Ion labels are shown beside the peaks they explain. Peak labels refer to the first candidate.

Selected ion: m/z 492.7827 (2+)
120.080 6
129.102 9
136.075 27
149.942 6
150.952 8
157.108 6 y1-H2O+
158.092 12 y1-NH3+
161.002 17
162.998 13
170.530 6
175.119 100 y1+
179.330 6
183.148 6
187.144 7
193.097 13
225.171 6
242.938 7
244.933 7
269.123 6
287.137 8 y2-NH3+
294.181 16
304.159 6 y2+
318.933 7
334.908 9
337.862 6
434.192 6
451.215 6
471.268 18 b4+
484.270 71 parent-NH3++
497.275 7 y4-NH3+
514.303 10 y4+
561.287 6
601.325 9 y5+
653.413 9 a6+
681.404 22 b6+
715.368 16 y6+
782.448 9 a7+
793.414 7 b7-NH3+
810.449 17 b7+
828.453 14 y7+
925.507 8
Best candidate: RLNSPIER
Confidence in the match: confident
Theoretical neutral mass: 983.5512 Da; Precursor error: -0.4 ppm; Backbone bonds with an ion: 6 of 7; Source protein: DNA-directed RNA polymerase subunit beta (PTSG_02289, F2U1S2); Protein positions: 478-485; Species: Salpingoeca rosetta; Order not fixed by the main ion series: P5-I6

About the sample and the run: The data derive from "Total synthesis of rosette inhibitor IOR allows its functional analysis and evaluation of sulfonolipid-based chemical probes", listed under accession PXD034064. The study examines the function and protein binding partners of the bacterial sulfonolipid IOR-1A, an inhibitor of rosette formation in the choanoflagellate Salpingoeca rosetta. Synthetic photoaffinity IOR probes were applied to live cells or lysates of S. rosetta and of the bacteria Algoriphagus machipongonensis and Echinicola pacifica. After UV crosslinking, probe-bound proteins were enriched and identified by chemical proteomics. Proteins were proteolysed with trypsin.